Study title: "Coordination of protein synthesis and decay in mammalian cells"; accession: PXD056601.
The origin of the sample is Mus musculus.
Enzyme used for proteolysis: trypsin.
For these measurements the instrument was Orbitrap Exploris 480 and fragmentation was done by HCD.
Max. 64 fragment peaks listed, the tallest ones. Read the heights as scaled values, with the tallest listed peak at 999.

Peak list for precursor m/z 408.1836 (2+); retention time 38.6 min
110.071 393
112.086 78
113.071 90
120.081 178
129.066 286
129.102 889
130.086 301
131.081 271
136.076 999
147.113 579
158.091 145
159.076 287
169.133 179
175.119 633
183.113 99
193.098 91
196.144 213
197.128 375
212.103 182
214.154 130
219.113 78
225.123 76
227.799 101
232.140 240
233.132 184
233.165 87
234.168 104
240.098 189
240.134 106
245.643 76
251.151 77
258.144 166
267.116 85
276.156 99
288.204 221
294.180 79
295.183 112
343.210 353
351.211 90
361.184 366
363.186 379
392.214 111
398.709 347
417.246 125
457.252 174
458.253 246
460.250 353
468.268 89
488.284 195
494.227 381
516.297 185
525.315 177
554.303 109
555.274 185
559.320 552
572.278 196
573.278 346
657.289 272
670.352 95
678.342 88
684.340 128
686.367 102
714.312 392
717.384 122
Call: TGYMSEK, 99%
PTMs: none; Molecular formula: C34H54N8O13S; Precursor mass error: -0.6 ppm; Intensity explained: 34%; Bonds covered: 6 of 6; Organism: Mus musculus; Neutral mass: 814.353 Da
Assigned peaks: 136.076 immonium Y, 129.102 y(1)-H2O, 147.113 y(1), 714.312 y(6), 494.227 y(4), 363.186 y(3), 130.086 y(1)-NH3, 159.076 b(2), 657.289 y(5), 131.081 a(2), 258.144 y(2)-H2O, 276.156 y(2)